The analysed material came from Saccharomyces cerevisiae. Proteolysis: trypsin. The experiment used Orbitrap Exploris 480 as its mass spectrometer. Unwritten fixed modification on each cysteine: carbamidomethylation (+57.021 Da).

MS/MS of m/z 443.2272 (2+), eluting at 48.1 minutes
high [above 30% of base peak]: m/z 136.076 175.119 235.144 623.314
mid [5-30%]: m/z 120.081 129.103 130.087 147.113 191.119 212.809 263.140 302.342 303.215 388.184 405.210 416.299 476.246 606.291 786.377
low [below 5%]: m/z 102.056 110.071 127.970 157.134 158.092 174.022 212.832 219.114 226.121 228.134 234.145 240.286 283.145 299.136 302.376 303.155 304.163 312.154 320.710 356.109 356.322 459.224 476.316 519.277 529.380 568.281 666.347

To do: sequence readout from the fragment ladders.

A neutral mass of 884.440 Da follows from the precursor at m/z 443.2272 with charge 2+.

y ions, from the C-terminus, starting at water plus a proton (19.018):
y1 175.119: +156.101 = R
y2 304.163: +129.044 = E
y3 405.210: +101.047 = T
y4 476.246: +71.036 = A
y5 623.314: +147.068 = F
y6 786.377: +163.063 = Y
From the end of the y ladder to the whole peptide (MH+): 99.07 = V

The spectrum matches VYFATER, whose calculated mass is 884.439 Da.

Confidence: secure
Peak labels:
mz,ion
102.06,immonium E
120.08,immonium F
136.08,immonium Y
158.09,y1-NH3
175.12,y1
191.12,int FA-CO
219.11,int FA
235.14,a2
263.14,b2
303.16,y5-H2O++
304.16,y2
388.18,y3-NH3
405.21,y3
459.22,y4-NH3
476.25,y4
606.29,y5-NH3
623.31,y5
786.38,y6